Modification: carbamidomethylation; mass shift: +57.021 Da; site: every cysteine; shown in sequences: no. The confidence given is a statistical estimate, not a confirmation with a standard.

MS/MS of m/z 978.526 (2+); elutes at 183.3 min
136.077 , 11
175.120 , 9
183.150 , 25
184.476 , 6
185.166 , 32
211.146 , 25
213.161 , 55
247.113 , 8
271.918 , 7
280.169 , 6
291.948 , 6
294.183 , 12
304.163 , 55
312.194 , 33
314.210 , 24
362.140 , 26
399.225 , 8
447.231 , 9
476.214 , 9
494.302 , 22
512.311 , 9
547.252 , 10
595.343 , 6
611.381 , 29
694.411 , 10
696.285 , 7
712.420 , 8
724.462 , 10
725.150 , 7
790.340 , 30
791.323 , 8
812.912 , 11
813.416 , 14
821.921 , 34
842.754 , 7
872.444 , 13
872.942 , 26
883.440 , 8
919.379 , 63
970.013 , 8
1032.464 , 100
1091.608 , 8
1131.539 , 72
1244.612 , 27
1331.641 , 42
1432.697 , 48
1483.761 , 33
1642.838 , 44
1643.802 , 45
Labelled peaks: 1032.46 (y9) | 1131.54 (y10) | 919.38 (y8) | 304.16 (y2) | 213.16 (b2) | 1432.70 (y13) | 1642.84 (y15) | 1331.64 (y12) | 821.92 (y15^2) | 312.19 (internal-TPL) | 185.17 (a2) | 790.34 (y7) | 611.38 (internal-PLTSLV) | 1244.61 (y11) | 872.94 (y16^2 iso1) | 211.15 (internal-PL) | 183.15 (internal-PL-CO) | 314.21 (b3) | 813.42 (y15-NH3^2) | 872.44 (y16^2) | 294.18 (internal-TPL-H2O) | 812.91 (y15-H2O^2) | 547.25 (y5) | 694.41 (b7-H2O) | 175.12 (y1) | 476.21 (y4) | 512.31 (internal-PLTSL) | 970.01 (precursor-NH3^2) | 712.42 (b7) | 399.23 (internal-PLTS)
Candidate peptides:
* IVTPLTSLVIENEAGDER | 0.99
Calculated mass: 1955.0211 Da
Matched intensity: 79%
Bond coverage: 13 of 17
Source protein: Inter-alpha-trypsin inhibitor heavy chain H2 (ITIH2, P19823)
Location: 621-638
Precursor neutral mass: 1955.037 Da

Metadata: The sample comes from Homo sapiens. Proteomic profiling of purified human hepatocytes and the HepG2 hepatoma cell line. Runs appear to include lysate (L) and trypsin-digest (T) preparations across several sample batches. Sample details: method: Q Exactive, LC-MS/MS. Fragmentation | HCD.